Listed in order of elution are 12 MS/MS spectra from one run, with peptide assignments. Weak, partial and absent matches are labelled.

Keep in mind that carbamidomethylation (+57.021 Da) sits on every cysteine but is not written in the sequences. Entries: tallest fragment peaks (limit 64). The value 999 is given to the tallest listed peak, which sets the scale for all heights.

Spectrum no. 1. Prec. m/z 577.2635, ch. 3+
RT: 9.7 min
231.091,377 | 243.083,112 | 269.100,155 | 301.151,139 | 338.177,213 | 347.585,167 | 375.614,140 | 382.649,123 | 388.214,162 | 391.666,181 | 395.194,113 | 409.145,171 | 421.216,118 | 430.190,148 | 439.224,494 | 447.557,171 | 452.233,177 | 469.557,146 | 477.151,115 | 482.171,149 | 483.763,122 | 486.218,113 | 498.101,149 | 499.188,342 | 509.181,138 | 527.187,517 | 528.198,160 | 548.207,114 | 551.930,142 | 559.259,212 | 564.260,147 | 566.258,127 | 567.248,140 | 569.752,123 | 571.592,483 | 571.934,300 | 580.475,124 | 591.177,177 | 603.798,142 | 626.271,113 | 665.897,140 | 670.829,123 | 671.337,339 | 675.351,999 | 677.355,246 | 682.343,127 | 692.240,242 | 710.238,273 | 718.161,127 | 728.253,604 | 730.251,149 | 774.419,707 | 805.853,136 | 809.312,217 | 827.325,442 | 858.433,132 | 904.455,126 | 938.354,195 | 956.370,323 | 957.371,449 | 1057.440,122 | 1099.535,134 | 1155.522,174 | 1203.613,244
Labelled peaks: y5 675.35 | y6 774.42 | b6 728.25 | b4 527.19 | y3 439.22 | prec-NH3(3+) 571.59 | b7 827.33 | a2 231.09 | a4 499.19 | b8 956.37 | y10 1203.61 | b7-H2O 809.31 | y2 338.18 | y4-NH3 559.26 | b8-H2O 938.35 | y7(2+) 452.23 | y11(3+) 447.56 | internal SNVE 430.19 | b4-H2O 509.18 | y9-NH3 1099.54 | y11(2+) 670.83 | y3-H2O 421.22
ID: EEMHSNVEVVHTYR
Confidence in the match: very high, 99%
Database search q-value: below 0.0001
Measured neutral mass: 1728.769 Da
Order taken from the database: E1-M3, S5-N6, V10-H11, Y13-R14

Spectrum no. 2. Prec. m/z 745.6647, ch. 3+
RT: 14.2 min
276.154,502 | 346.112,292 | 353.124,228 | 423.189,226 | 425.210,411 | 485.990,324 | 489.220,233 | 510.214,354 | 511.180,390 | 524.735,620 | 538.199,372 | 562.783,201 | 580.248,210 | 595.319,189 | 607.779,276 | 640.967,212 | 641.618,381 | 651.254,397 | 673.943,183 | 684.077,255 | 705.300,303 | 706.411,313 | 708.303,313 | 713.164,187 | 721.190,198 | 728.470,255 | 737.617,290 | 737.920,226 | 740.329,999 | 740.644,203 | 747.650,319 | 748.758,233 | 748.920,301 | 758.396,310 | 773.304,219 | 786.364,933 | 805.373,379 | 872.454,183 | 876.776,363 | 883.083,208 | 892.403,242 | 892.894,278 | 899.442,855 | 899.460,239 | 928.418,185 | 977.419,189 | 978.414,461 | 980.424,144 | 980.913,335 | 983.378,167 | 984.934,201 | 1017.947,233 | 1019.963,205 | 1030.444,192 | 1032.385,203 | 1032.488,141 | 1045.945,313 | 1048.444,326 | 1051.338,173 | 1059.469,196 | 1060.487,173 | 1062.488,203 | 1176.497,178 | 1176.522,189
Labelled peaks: b7 786.36 | y10(2+) 524.74 | y2 276.15 | y7 805.37 | b8 899.46 | y9(2+) 489.22 | y18(2+) 1017.95 | y11-NH3(2+) 580.25 | y10-H2O 1030.44 | y9 977.42 | y11 1176.52 | b18(2+) 980.42
ID: LSDHGLYLCQAGDGSNRDEK
Confidence in the match: high, 90%
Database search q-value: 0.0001
Measured neutral mass: 2233.972 Da
Order taken from the database: L1-S2, D3-Y7, G12-D13, G14-D18, E19-K20

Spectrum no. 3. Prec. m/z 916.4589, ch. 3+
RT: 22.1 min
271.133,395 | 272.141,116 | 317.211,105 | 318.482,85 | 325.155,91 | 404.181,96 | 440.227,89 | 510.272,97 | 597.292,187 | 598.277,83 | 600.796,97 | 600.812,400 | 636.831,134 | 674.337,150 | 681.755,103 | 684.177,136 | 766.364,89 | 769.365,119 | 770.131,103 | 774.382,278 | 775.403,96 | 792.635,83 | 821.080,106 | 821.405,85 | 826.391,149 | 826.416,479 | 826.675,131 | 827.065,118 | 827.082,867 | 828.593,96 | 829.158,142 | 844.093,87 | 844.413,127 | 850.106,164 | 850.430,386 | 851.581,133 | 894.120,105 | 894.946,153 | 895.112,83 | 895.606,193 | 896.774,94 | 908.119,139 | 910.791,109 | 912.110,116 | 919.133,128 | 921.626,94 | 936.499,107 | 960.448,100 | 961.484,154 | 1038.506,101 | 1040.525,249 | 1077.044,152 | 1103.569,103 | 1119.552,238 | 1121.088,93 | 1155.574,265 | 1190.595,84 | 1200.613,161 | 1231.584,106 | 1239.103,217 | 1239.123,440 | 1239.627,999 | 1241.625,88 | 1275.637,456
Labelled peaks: y25(2+) 13C 1239.63 | y25(3+) 826.42 | y25(2+) 1239.12 | y12(2+) 600.81 | b3 271.13 | b16(2+) 774.38 | y20(2+) 1040.53 | y22(2+) 1119.55 | b7 597.29 | y12 1200.61 | y9 961.48 | b14(2+) 674.34 | prec-NH3(3+) 910.79 | b13-NH3 1231.58 | y3 317.21 | y11 1103.57 | b6 510.27 | y24(2+) 1190.60
ID: AQAPAASAEEPKPVEAPAANSDQTVAVK
Confidence in the match: high, 90%
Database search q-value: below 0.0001
Measured neutral mass: 2746.355 Da
Order taken from the database: A1-A3, E9-V14, E15-A16, N20-V25, A26-K28

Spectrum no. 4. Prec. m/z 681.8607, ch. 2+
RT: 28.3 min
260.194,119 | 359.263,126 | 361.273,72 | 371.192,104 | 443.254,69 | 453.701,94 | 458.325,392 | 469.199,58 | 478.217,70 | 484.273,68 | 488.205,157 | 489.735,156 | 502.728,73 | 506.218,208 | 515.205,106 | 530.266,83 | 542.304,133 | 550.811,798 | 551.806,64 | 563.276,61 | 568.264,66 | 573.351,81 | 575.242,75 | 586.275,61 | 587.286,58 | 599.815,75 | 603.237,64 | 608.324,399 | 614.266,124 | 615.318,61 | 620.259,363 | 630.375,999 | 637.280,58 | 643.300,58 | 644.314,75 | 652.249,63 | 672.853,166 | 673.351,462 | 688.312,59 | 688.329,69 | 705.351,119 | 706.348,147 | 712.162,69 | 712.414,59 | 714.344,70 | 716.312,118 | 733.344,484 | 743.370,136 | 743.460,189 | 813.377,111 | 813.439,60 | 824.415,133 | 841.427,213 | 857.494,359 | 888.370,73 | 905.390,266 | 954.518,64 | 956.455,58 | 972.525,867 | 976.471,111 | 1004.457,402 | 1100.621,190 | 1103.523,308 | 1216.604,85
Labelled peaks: y6 630.38 | y9 972.53 | y10(2+) 550.81 | b6 733.34 | prec-NH3(2+) 673.35 | b9 1004.46 | y11(2+) 608.32 | y4 458.33 | b5 620.26 | y8 857.49 | b10 1103.52 | b8 905.39 | b4 506.22 | y10 1100.62 | y7 743.46 | prec-H2O(2+) 672.85 | b4-H2O 488.21 | y10-NH3(2+) 542.30 | y3 359.26 | y2 260.19 | a6 705.35 | b6-NH3 716.31 | b11 1216.60 | y5 573.35 | y11-NH3(2+) 599.82 | b8-NH3 888.37 | b9(2+) 502.73 | b5-NH3 603.24 | y9-H2O 954.52
ID: FDKDNIGDVVIK
Confidence in the match: very high, 99%
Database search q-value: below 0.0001
Measured neutral mass: 1361.707 Da
Order taken from the database: none

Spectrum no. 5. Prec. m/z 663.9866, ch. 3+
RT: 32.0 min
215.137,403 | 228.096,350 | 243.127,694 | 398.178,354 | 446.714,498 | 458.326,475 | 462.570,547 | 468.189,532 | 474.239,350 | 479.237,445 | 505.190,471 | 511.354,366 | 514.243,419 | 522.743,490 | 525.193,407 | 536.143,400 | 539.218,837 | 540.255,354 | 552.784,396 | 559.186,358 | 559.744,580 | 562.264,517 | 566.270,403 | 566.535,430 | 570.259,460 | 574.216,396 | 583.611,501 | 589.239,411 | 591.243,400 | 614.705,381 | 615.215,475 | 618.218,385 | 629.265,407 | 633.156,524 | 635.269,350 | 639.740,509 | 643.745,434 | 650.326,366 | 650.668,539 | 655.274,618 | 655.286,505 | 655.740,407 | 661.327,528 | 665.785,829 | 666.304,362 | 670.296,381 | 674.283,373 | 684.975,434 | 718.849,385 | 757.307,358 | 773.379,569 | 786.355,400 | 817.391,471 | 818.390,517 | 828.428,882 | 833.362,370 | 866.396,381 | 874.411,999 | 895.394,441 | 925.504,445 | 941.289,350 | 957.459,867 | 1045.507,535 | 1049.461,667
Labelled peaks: y16(2+) 874.41 | y7 828.43 | y8 957.46 | b2 243.13 | y9(2+) 522.74 | y15(2+) 817.39 | y8(2+) 479.24 | y9-NH3(2+) 514.24 | a2 215.14 | b8 833.36
ID: IENAGANYLSETLTSHNR
Confidence in the match: low, 60%
Measured neutral mass: 1988.938 Da

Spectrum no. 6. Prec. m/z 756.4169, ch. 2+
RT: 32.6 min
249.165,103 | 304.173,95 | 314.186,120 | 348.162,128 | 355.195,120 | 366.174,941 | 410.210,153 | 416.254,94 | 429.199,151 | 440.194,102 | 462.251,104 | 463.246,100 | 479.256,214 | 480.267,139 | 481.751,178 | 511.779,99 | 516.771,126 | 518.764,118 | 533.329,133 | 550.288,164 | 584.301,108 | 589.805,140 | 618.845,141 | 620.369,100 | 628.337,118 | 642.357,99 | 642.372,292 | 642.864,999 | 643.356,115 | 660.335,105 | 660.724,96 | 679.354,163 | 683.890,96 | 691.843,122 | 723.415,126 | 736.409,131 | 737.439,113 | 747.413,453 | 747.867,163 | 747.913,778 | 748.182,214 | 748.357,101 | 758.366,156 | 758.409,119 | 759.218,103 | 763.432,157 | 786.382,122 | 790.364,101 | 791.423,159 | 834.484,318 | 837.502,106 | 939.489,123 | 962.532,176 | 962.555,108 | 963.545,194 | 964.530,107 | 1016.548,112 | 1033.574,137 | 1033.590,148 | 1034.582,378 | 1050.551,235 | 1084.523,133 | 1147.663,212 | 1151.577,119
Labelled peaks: b3 366.17 | prec-NH3(2+) 747.91 | prec-H2O(2+) 747.41 | y8 834.48 | y12(2+) 642.37 | b10 1050.55 | b4 479.26 | b9-NH3(2+) 481.75 | b5 550.29 | y10 1033.59 | y5 533.33 | b3-H2O 348.16 | b10-H2O(2+) 516.77 | y10-NH3 1016.55 | y9 962.56 | b6-H2O 660.34 | y6 620.37
ID: EVHLAQLTSATLTK
Confidence in the match: very high, 99%
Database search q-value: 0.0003
Measured neutral mass: 1510.819 Da
Order taken from the database: E1-V2, L7-T8, T11-K14

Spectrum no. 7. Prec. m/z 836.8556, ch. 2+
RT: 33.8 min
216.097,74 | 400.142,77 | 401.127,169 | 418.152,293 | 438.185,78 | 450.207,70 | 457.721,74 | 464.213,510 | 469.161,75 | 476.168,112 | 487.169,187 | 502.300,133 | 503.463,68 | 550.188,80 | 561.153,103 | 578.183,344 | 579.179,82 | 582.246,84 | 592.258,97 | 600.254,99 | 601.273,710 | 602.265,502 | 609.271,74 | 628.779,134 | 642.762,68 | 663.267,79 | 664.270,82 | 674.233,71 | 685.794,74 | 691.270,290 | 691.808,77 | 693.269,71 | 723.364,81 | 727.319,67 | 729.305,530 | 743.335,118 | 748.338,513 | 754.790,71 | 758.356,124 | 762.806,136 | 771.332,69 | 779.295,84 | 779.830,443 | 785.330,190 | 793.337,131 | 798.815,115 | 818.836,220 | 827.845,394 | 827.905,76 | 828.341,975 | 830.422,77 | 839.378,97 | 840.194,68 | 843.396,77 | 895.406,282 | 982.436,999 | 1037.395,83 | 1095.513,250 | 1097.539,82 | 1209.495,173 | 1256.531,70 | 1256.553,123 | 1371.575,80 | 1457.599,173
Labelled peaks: y8 982.44 | prec-NH3(2+) 828.34 | y5 601.27 | y12(2+) 729.31 | y6 748.34 | y4 464.21 | y13(2+) 779.83 | prec-H2O(2+) 827.85 | b5 578.18 | b4 418.15 | b6 691.27 | y7 895.41 | y9 1095.51 | b10 1209.50 | y12 1457.60 | b4-NH3 401.13 | b5-NH3 561.15 | a5 550.19 | a6 663.27 | b4-H2O 400.14 | b2 216.10 | y11(2+) 685.79 | b6-NH3 674.23 | b13-H2O(2+) 754.79 | y13-NH3(2+) 771.33
ID: NTSDCISFFHGMEK
Confidence in the match: very high, 99%
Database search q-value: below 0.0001
Measured neutral mass: 1671.697 Da
Order taken from the database: G11-K14

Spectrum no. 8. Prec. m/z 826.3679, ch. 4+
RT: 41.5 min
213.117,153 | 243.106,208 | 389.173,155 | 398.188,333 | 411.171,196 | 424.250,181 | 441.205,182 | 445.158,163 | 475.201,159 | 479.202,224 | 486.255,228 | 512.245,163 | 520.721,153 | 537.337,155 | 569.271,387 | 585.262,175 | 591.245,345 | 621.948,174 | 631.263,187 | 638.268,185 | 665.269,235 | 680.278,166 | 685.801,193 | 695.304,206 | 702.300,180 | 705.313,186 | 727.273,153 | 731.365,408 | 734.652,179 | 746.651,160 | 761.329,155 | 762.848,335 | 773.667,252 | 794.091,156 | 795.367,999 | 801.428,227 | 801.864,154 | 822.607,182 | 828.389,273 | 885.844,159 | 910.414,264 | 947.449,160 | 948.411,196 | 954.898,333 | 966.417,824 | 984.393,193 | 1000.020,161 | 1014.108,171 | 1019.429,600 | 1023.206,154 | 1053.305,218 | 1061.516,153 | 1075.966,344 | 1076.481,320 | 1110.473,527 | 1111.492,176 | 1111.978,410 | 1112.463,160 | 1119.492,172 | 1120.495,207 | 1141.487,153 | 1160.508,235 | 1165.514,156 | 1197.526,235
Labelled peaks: y7 795.37 | y9 966.42 | b17(2+) 1019.43 | b19-H2O(2+) 1110.47 | y7-CH4SO 731.37 | y5 569.27 | b18(2+) 1075.97 | y7(2+) 398.19 | b16(2+) 954.90 | b6-H2O 665.27 | b20-NH3(2+) 1160.51 | b21(2+) 1197.53 | b3 411.17 | y9-H2O 948.41 | y3 441.21 | b19(2+) 1119.49 | y4 512.25 | b19(3+) 746.65 | y9-NH3(2+) 475.20 | y21-NH3(2+) 1165.51 | y7-H2O(2+) 389.17 | y15-H2O(2+) 801.86 | b9-NH3(2+) 520.72
ID: LHCNSACLTNTIHCPEELSVGNPEGAFM[Oxidation]K
Confidence in the match: high, 90%
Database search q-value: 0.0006
Measured neutral mass: 3301.442 Da
Order taken from the database: L1-C3, N4-E16, P23-E24, F27-K29

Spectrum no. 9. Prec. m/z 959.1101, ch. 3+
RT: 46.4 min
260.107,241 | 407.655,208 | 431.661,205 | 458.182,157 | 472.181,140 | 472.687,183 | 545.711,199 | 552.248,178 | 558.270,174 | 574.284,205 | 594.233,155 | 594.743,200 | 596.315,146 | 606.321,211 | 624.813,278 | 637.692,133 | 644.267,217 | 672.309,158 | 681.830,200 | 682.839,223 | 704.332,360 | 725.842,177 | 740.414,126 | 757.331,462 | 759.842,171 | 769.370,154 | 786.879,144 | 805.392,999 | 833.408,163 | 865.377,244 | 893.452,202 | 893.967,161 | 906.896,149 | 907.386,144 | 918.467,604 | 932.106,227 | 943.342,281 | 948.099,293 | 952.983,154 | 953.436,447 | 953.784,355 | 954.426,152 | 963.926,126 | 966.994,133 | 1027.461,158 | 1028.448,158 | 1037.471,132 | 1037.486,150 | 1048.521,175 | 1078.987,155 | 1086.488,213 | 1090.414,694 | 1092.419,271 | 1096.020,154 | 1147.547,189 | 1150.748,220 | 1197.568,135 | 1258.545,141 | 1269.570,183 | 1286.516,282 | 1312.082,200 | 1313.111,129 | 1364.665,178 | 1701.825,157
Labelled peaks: y7 805.39 | b9 1090.41 | y8 918.47 | b13(2+) 757.33 | prec-NH3(3+) 953.44 | y6 704.33 | b11 1286.52 | b8 943.34 | y11(2+) 624.81 | b19(2+) 1086.49 | b7(2+) 407.66 | y10(2+) 574.28 | y16(2+) 893.45 | y12(2+) 681.83 | b9(2+) 545.71 | y22(2+) 1269.57 | b18-NH3(2+) 1027.46 | b10(2+) 594.23 | y19-H2O(2+) 1096.02 | b16-NH3(2+) 906.90 | y14-NH3(2+) 786.88 | a11 1258.55 | b8(2+) 472.18 | y17(2+) 966.99 | y23(2+) 1313.11
ID: [Acetyl]-AHSQNSM[Oxidation]EFPVNINTTQITTAYGHR
Confidence in the match: high, 90%
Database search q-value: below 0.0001
Measured neutral mass: 2874.308 Da
Order taken from the database: A1-H2, Q4-M7, N12-I13, T16-Q17, T20-R25

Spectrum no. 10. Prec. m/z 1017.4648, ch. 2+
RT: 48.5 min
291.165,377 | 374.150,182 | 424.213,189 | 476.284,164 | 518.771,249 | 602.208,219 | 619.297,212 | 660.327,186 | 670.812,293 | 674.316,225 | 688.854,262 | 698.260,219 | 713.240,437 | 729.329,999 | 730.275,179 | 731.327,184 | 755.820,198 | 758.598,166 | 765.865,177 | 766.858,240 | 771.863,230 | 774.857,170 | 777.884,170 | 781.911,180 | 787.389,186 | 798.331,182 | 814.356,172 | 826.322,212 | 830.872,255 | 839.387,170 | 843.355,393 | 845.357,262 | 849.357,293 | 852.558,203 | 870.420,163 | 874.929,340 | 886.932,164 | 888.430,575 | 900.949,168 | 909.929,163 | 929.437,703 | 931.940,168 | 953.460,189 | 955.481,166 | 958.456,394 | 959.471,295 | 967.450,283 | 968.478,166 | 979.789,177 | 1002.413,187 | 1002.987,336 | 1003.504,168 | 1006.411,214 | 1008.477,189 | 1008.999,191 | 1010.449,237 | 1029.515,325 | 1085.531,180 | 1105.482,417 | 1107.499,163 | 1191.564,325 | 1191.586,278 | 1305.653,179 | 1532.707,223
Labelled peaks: y7 729.33 | y9 929.44 | b6-NH3 713.24 | b9 1105.48 | b7 843.36 | y3 291.17 | y11 1191.59 | b5 602.21 | b8 1006.41 | b7-NH3 826.32 | prec-H2O(2+) 1008.48 | b6 730.28
ID: WDGDQQLYVTVSSTYSGK
Confidence in the match: high, 90%
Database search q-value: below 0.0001
Measured neutral mass: 2032.915 Da
Order taken from the database: W1-Q5, T10-V11, S12-Y15, S16-K18

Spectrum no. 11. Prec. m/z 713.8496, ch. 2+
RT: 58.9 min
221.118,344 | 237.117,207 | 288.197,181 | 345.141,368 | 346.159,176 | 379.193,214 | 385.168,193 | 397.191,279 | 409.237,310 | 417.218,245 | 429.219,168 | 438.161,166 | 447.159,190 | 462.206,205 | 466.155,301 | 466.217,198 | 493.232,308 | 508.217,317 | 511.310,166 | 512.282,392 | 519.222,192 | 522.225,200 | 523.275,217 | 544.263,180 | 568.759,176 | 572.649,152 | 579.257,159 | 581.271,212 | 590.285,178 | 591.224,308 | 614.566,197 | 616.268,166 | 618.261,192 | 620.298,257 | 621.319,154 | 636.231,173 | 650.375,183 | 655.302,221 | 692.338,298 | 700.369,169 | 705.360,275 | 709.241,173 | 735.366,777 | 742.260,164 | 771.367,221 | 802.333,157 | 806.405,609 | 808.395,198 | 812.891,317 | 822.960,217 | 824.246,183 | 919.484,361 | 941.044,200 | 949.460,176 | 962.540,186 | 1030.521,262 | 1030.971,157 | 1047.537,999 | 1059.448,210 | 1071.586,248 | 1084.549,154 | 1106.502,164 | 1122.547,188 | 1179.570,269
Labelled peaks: y9 1047.54 | y6 735.37 | y7 806.41 | y8 919.48 | b4 508.22 | y4 493.23 | b6 692.34 | y9-NH3 1030.52 | y3 379.19 | y10-NH3(2+) 581.27
ID: TFMQLALENMTK
Confidence in the match: high, 90%
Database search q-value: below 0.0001
Measured neutral mass: 1425.685 Da
Order taken from the database: T1-M3, L7-E8, M10-K12

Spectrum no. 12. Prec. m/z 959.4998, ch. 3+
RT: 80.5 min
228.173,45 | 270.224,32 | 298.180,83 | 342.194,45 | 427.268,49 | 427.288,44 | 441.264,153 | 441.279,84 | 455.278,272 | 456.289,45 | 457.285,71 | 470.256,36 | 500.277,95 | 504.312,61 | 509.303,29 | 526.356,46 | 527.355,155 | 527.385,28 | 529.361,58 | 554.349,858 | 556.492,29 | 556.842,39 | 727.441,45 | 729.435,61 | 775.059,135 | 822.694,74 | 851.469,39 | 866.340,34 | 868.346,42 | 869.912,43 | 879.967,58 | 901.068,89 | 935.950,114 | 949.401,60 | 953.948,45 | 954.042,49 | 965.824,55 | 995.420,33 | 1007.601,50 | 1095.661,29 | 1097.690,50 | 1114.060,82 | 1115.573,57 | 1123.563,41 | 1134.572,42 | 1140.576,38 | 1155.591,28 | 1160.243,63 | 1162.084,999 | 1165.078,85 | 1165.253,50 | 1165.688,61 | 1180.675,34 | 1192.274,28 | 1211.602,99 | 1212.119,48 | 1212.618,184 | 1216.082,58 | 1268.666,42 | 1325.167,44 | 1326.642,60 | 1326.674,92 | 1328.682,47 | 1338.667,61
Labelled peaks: y21(2+) 1162.08 | b5 554.35 | b4 455.28 | internal IDLV 441.26 | b11 1211.60 | y4 500.28 | y5-H2O(2+) 298.18 | y9(2+) 504.31 | y11 1165.69 | y9 1007.60 | a5 526.36 | b3 342.19 | a4 427.29 | b21-H2O(2+) 1123.56
ID: IIDLVPWDDGSTHVYASPAILLPVER
Confidence in the match: low, 60%
Measured neutral mass: 2875.478 Da

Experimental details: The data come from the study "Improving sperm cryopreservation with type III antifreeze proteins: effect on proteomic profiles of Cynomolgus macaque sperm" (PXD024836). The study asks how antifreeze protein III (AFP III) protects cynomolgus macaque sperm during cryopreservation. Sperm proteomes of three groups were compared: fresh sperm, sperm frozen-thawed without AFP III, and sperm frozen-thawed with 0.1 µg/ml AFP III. Recorded for this sample: organism: Macaca fascicularis; material: sperm. For digestion, trypsin was used. The data come from timsTOF Pro.